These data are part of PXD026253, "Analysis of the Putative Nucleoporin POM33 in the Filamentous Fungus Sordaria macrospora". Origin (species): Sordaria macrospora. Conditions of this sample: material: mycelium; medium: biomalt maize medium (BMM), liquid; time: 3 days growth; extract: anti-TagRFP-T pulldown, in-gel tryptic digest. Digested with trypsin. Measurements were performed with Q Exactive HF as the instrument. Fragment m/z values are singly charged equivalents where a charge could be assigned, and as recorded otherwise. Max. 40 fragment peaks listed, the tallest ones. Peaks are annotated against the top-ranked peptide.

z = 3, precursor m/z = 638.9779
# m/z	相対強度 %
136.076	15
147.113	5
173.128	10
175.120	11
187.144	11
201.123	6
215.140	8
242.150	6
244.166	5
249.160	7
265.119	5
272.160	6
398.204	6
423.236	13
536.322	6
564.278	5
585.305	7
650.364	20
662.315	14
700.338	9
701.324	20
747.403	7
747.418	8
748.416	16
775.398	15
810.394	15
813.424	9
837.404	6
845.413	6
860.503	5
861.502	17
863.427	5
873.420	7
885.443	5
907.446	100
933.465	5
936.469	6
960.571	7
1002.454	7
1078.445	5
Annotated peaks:
y1	175.120
y3	423.236
y4	536.322
y5	650.364
y6	810.394
y7	907.446
b2	215.140
a2	187.144
internal IQ	242.150
immonium Y	136.076
Top hit: TLYM(cam)SGGIQPC(cam)NITFR (less likely, 20%); (cam)-TLYMSGGIQPC(cam)NITFR (less likely, 15%)
The doubt is over which residue is modified.
Observed mass: 1913.912 Da